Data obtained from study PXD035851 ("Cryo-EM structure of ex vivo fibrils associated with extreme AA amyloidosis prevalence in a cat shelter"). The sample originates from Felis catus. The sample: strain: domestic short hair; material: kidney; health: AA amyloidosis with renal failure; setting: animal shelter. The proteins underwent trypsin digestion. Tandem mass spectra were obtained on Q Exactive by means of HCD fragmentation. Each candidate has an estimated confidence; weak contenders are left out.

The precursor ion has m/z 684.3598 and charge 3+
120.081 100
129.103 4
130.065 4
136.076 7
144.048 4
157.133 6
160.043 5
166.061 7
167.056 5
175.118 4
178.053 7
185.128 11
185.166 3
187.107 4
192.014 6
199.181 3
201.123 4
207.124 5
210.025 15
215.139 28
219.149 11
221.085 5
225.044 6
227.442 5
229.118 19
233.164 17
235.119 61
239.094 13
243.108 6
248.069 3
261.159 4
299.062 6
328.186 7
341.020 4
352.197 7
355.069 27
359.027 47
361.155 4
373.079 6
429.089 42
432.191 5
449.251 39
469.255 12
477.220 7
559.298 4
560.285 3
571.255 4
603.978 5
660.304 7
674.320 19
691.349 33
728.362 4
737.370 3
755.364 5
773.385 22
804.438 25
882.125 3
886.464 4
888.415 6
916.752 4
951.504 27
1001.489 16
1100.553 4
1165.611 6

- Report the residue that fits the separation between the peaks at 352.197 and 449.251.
  Difference 97.054, in line with proline (P) (residue mass 97.053).

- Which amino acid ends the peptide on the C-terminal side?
  Valine [V].

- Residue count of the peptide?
  Number of residues: 18.

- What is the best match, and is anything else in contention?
  #1 IASC(cam)LEVLDVFLNQPHPV - 0.99

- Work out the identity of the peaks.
  215.14 is y2, 352.20 is y3, 449.25 is y4, 691.35 is y6, 804.44 is y7, 951.50 is y8, 1165.61 is y10, 185.13 is b2, 432.19 is b4, 674.32 is b6, 773.39 is b7, 886.46 is b8, 1001.49 is b9, 1100.55 is b10, 560.29 is y5-NH3, 755.36 is b7-H2O, 157.13 is a2, 201.12 is int(EV-CO), 207.12 is int(PH-CO), 229.12 is int(EV), 233.16 is int(FL-CO), 235.12 is int(PH), 243.11 is int(NQ), 248.07 is int(SC(cam)), 261.16 is int(FL), 328.19 is int(VLD), 361.16 is int(SC(cam)L), 477.22 is int(NQPH), 120.08 is imm. F